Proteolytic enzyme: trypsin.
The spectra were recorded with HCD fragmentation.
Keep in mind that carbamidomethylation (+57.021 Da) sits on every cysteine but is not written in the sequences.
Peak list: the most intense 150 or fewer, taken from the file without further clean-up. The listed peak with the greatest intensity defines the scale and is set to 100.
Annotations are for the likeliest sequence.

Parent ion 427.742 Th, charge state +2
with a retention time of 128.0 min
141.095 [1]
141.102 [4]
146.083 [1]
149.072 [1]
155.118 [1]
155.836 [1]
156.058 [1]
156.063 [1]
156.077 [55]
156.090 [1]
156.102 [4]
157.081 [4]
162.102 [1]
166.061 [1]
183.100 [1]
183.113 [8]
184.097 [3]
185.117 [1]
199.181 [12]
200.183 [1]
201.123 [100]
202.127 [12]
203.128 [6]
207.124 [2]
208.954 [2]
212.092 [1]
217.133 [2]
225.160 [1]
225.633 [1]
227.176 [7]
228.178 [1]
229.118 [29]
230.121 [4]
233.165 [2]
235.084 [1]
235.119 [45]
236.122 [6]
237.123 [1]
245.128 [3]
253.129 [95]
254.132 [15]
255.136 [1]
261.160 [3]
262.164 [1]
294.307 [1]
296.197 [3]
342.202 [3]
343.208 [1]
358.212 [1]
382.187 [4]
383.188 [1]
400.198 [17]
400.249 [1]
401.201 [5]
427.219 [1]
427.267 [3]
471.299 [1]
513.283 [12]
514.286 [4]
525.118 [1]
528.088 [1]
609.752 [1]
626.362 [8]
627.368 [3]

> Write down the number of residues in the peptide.
Number of residues: 7.

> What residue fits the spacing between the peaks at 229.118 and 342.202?
Peak-to-peak difference 113.084; matches leucine or isoleucine (L/I), residue mass 113.084.

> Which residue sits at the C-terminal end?
That is histidine (H).

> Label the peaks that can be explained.
y1	156.077
y1 isotope	157.081
int LI-CO	199.181
int LI-CO isotope	200.183
a2	201.123
a2 isotope	202.127
int FP-CO	217.133
int LI	227.176
int LI isotope	228.178
b2	229.118
b2 isotope	230.121
int IF-CO	233.165
y2-H2O	235.119
y2-H2O isotope	236.122
y2-H2O 2nd isotope	237.123
int FP	245.128
y2	253.129
y2 isotope	254.132
y2 2nd isotope	255.136
int IF	261.160
int IF isotope	262.164
b3	342.202
b3 isotope	343.208
int IFP	358.212
y3-H2O	382.187
y3-H2O isotope	383.188
y3	400.198
y3 isotope	401.201
int IIFP	471.299
y4	513.283
y4 isotope	514.286
y5	626.362
y5 isotope	627.368

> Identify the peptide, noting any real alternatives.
{"DLIIFPH": 0.98}